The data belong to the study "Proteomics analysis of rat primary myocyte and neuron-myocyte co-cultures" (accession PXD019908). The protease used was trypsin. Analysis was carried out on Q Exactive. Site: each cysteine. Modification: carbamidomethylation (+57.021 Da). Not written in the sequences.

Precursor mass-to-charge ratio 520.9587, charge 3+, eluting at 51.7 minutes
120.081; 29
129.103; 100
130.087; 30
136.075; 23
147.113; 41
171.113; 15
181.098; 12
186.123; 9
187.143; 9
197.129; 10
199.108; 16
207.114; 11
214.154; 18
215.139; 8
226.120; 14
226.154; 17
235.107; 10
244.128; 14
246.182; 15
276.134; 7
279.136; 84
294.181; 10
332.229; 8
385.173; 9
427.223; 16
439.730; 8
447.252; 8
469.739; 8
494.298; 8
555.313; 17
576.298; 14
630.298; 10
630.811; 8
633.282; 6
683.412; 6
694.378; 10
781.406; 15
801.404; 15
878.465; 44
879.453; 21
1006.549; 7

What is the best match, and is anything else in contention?
KPTLDKPSAETFVK (secure)

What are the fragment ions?
y1: 147.11
y2: 246.18
y3^2+: 197.13
y4: 494.30
y6: 694.38
y7: 781.41
y8: 878.47
y8^2+: 439.73
y9: 1006.55
b2: 226.15
b5: 555.31
b6: 683.41
y1-18: 129.10
y1-17: 130.09
b11-17^2+: 576.30
internal PSAE: 385.17
immonium F: 120.08